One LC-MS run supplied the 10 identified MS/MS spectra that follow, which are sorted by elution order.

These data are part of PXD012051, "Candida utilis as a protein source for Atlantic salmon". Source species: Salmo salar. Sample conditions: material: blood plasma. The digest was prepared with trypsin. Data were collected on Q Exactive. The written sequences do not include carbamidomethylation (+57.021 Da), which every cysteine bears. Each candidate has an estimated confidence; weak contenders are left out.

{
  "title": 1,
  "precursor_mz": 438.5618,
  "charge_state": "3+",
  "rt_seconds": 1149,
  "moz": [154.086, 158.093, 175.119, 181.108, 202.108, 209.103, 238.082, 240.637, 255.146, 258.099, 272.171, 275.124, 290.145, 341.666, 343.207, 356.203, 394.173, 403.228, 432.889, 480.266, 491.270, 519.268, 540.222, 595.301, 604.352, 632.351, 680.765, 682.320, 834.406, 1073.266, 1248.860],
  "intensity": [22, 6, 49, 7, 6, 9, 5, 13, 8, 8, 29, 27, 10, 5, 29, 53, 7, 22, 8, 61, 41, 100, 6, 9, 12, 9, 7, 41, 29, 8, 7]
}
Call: RAAGYISDHAPR
Conf.: 99%
Error: -0.0 ppm
Fragment annotation:
158.093,y1-NH3
175.119,y1
181.108,int. HA-CO
209.103,int. HA
240.637,y4²⁺
255.146,y2-NH3
272.171,y2
341.666,y6²⁺
343.207,y3
356.203,b4
432.889,p-NH3³⁺
480.266,y4
491.270,a5
519.268,b5
604.352,a6
632.351,b6
682.320,y6
834.406,b8

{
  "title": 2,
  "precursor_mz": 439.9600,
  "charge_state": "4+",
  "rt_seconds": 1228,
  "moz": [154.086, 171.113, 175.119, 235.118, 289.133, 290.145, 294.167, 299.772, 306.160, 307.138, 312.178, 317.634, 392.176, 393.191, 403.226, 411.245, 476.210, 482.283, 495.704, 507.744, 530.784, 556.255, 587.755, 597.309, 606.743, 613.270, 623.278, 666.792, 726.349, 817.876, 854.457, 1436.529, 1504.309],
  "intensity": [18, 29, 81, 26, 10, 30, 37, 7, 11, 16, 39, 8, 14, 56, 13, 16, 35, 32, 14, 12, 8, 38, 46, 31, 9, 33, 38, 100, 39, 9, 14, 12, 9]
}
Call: RHVSCVEYIHGEDR
Conf.: 90%
Error: -0.1 ppm
Fragment annotation:
175.119,y1
290.145,y2
294.167,b2
307.138,y5²⁺
476.210,y4
613.270,y5
623.278,b5-NH3
726.349,y6

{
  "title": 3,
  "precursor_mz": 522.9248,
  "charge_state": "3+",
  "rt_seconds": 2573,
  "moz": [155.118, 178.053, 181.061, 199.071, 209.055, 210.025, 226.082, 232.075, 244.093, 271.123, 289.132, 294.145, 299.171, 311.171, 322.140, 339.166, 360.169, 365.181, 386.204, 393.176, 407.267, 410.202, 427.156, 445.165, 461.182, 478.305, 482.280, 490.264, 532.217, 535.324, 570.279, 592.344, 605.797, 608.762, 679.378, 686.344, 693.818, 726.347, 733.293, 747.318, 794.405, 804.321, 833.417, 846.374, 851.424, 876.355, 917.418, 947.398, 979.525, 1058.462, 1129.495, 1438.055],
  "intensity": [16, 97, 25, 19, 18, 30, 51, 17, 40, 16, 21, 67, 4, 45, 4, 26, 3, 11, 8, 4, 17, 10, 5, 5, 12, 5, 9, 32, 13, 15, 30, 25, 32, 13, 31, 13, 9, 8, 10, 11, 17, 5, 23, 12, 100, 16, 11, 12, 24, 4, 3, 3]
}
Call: ENIACKGDSGGALFK
Conf.: 99%
Error: +1.1 ppm
Fragment annotation:
226.082,b2-H2O
232.075,int. AC
244.093,b2
289.132,int. CK
299.171,int. NIA
339.166,b3-H2O
360.169,int. ACK
407.267,y3
410.202,b4-H2O
461.182,int. CKGD
478.305,y4
490.264,y10²⁺
535.324,y5
570.279,y11²⁺
592.344,y6
605.797,y12²⁺
679.378,y7
794.405,y8
833.417,y9-H2O
851.424,y9
979.525,y10

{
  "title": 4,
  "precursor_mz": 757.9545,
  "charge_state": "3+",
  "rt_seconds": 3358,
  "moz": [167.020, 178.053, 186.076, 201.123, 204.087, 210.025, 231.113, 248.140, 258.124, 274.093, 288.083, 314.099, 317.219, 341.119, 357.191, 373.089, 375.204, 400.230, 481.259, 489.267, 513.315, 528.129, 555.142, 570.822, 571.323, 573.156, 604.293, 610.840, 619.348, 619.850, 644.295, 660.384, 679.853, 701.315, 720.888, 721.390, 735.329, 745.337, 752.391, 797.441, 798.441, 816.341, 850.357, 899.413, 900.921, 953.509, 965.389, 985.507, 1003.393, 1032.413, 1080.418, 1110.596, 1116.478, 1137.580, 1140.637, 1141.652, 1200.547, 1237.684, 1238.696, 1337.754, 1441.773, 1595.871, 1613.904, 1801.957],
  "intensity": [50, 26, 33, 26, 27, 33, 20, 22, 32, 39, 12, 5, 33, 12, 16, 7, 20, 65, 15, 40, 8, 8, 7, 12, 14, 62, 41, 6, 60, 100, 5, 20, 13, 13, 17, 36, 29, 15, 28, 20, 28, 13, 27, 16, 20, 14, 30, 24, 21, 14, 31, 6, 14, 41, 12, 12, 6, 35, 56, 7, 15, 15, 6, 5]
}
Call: DTDKDGLGDDCDDDMDGDGLK
Conf.: 90%
Error: -0.5 ppm
Fragment annotation:
314.099,b3-H2O
317.219,y3
489.267,y5
604.293,y6
735.329,y7
745.337,b7
850.357,y8
965.389,y9
1032.413,b10
1080.418,y10
Likely co-fragmented peptide: DLSQCDHFIPQR (2+, m/z 758.35): y3 400.230, y4 513.315, y5 660.384, y6 797.441, b8 1003.393, b9 1116.478

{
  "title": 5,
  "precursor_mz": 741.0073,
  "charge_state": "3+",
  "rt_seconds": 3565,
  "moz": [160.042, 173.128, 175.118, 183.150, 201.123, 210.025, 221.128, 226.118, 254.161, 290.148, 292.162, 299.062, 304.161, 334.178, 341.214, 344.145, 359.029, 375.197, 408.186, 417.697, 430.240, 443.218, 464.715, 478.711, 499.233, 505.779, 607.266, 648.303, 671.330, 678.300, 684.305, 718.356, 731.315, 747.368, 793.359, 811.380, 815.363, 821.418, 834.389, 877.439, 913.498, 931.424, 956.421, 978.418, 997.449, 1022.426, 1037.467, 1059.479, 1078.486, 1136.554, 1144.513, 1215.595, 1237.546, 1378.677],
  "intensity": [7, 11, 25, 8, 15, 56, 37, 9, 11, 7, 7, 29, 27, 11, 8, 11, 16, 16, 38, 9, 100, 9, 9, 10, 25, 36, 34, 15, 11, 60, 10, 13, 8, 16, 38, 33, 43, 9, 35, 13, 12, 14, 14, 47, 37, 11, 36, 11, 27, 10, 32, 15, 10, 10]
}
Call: CRVPGTYYFVYHASSEER
Conf.: 99%
Error: -2.6 ppm
Fragment annotation:
175.118,y1
304.161,y2
408.186,y7²⁺
417.697,b7²⁺
499.233,b8²⁺
607.266,y5
671.330,b6
678.300,y6
815.363,y7
834.389,b7
978.418,y8
997.449,b8
1059.479,y9-H2O
1144.513,b9

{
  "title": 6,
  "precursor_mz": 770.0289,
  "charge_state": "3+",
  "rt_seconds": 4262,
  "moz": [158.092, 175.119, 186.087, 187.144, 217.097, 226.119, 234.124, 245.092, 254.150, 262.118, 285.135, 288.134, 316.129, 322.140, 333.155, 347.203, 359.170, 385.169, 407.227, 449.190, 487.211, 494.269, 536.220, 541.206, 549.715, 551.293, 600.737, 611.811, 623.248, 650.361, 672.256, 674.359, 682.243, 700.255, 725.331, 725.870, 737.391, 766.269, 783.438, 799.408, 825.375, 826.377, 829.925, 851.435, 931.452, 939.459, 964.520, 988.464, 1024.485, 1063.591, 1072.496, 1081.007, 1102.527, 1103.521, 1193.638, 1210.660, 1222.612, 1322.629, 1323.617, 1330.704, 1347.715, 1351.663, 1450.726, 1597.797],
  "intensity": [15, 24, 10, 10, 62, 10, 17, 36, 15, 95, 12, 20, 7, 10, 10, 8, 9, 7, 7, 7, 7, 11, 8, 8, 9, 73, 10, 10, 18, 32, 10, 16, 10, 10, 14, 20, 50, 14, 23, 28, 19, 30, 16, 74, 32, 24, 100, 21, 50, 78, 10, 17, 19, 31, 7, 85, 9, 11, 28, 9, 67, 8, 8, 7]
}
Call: FNADSDSSHHFVLNSVGFATR
Conf.: 99%
Error: -0.9 ppm
Fragment annotation:
158.092,y1-NH3
175.119,y1
186.087,int. NA
234.124,a2
245.092,b2-NH3
262.118,b2
285.135,int. HF
316.129,b3-NH3
333.155,b3
347.203,y3
449.190,int. SSHH
494.269,y4
541.206,b10-NH3²⁺
549.715,b10²⁺
551.293,y5
623.248,b11²⁺
650.361,y6
674.359,y12²⁺
737.391,y7
829.925,y15²⁺
851.435,y8
964.520,y9
988.464,y18²⁺
1063.591,y10
1072.496,y20-NH3²⁺
1081.007,y20²⁺
1193.638,y11-NH3
1210.660,y11
1347.715,y12

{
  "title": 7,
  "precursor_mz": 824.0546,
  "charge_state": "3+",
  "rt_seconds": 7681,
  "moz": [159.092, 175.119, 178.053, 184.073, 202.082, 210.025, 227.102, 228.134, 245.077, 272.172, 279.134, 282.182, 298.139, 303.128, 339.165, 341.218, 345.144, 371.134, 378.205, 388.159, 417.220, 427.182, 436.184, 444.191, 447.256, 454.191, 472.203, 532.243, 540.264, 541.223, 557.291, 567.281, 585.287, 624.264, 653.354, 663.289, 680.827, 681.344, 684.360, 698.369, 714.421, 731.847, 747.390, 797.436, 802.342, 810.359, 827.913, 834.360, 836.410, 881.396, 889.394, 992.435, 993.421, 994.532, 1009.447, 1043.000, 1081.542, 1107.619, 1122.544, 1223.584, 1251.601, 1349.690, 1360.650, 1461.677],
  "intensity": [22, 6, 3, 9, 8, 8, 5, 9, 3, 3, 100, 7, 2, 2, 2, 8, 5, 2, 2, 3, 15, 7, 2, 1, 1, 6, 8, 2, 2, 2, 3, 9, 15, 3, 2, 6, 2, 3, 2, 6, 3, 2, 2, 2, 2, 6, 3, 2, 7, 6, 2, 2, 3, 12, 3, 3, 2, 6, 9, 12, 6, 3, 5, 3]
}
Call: SNWYTFPITHTLQAFMDGGQR
Conf.: 99%
Error: -4.7 ppm
Fragment annotation:
159.092,W immonium
175.119,y1
184.073,b2-H2O
202.082,b2
371.134,b3-NH3
388.159,b3
417.220,y4
532.243,y5
663.289,y6
680.827,y12²⁺
810.359,y7
827.913,y15-NH3²⁺
836.410,y15²⁺
881.396,y8
992.435,b8-NH3
1009.447,y9
1122.544,y10
1223.584,y11
1360.650,y12
1461.677,y13

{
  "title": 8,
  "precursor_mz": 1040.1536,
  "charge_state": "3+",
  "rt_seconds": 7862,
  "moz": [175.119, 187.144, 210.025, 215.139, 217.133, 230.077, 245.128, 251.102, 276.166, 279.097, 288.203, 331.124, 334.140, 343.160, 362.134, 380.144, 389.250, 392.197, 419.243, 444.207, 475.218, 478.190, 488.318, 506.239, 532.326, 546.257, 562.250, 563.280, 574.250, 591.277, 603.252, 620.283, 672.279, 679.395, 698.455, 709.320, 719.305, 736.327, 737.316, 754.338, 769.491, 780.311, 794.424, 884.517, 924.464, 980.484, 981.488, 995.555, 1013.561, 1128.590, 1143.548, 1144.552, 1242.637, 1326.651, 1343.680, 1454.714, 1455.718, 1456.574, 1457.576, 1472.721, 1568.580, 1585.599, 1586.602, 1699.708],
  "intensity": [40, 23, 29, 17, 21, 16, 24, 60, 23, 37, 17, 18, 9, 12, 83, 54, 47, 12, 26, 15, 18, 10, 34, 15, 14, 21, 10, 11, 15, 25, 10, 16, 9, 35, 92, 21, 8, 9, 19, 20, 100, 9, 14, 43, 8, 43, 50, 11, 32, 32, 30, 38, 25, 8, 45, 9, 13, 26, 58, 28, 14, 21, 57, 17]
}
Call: FTDNLYPFFNNCLETNDEDAPIVLTR
Conf.: 99%
Error: +0.0 ppm
Fragment annotation:
175.119,y1
276.166,y2
331.124,int. TDN
343.160,int. DNL
389.250,y3
392.197,int. PFF
444.207,int. TDNL
478.190,b4
488.318,y4
506.239,int. PFFN
563.280,a5
574.250,b5-NH3
591.277,b5
620.283,int. PFFNN
698.455,y6
736.327,b6-H2O
737.316,b6-NH3
754.338,b6
769.491,y7
780.311,int. PFFNNC
884.517,y8
995.555,y9-H2O
1013.561,y9
1128.590,y10
1242.637,y11
1326.651,y12-NH3
1343.680,y12
1454.714,y13-H2O
1455.718,y13-H2O 13C
1472.721,y13

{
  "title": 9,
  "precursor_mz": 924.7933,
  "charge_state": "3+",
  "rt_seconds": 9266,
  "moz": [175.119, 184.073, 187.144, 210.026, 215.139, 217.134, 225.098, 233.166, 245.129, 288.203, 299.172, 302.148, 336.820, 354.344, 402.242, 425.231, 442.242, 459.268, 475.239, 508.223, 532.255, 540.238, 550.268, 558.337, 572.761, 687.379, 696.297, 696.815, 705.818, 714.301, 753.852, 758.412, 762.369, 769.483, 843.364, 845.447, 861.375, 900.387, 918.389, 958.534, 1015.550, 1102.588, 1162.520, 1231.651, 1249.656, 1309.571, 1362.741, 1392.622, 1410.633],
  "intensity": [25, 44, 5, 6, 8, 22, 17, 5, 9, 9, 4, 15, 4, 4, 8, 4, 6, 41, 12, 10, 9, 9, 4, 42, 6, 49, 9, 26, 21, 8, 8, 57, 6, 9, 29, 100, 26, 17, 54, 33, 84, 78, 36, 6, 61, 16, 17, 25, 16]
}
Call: HSISDSSFGPFFTLFSGLSAEVGNLR
Conf.: 99%
Error: +0.9 ppm
Fragment annotation:
175.119,y1
187.144,int. TL-CO
215.139,int. TL
217.134,int. PF-CO
225.098,b2
245.129,int. PF
288.203,y2
302.148,int. FGP
402.242,y3
442.242,y4-NH3
459.268,y4
508.223,b10²⁺
540.238,b5
558.337,y5
572.761,b11-H2O²⁺
687.379,y6
696.297,b7-H2O
696.815,b13-H2O²⁺
705.818,b13²⁺
714.301,b7
758.412,y7
762.369,b14²⁺
843.364,b8-H2O
845.447,y8
861.375,b8
900.387,b9-H2O
918.389,b9
958.534,y9
1015.550,y10
1102.588,y11
1162.520,b11
1231.651,y12-H2O
1249.656,y12
1309.571,b12
1362.741,y13
1392.622,b13-H2O
1410.633,b13

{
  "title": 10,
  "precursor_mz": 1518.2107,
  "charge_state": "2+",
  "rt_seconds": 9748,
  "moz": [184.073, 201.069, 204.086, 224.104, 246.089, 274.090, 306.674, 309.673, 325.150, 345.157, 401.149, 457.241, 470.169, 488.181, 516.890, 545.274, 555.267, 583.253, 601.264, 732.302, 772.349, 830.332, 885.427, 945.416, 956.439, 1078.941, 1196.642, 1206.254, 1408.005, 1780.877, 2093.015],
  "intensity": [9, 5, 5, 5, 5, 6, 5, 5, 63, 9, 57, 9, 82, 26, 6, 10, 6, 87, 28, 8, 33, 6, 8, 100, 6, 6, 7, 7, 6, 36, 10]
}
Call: (pyro)-QSAMSIMNVFYPAGASGLNDLIADEYFK
Conf.: 90%
Error: -0.8 ppm
Fragment annotation:
246.089,int. MN
345.157,int. MNV
401.149,b4
457.241,y3
470.169,b5-H2O
488.181,b5
583.253,b6-H2O
601.264,b6
732.302,b7
772.349,y6
885.427,y7
945.416,b9
1780.877,y17